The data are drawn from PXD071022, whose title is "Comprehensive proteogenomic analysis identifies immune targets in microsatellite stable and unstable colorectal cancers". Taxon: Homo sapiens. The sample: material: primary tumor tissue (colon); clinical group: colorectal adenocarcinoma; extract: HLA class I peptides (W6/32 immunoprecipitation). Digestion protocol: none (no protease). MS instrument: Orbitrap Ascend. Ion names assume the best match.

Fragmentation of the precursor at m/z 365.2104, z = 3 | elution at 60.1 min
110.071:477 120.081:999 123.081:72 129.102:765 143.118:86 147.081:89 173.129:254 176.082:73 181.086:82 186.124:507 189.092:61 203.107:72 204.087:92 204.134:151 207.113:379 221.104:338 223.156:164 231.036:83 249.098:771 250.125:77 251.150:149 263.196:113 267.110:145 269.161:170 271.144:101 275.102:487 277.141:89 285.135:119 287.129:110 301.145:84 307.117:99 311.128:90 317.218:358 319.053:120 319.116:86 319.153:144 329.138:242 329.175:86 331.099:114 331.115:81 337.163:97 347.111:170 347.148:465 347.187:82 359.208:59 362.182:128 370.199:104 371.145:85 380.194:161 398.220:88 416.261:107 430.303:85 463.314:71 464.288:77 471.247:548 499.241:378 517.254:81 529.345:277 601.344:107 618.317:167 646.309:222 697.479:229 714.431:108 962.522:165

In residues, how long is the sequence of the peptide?
The peptide is 9 residues long.

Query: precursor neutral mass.
Subtract 1.00728 from the m/z and multiply the result by 3: 1092.609 Da.

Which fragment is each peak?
[(317.218, "y3 +GKI"), (430.303, "y4 +I"), (714.431, "y6 +HF"), (267.110, "b2 +EH"), (380.194, "b3 +I"), (517.254, "b4 +H"), (962.522, "b8"), (249.098, "b2-H2O"), (362.182, "b3-H2O"), (499.241, "b4-H2O"), (250.125, "b4-H2O 2+"), (646.309, "b5-H2O"), (359.208, "p-H2O 3+"), (398.220, "internal IHF"), (110.071, "H immonium"), (120.081, "F immonium")]

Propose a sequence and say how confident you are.
EHIHFIGKI
Certainty: confident, 99%
Runners-up: none found

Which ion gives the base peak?
The identity of the m/z 120.081 peak is F immonium: the immonium ion of phenylalanine.

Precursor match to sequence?
The calculated m/z comes out at 365.2099, for an error of +1.2 ppm.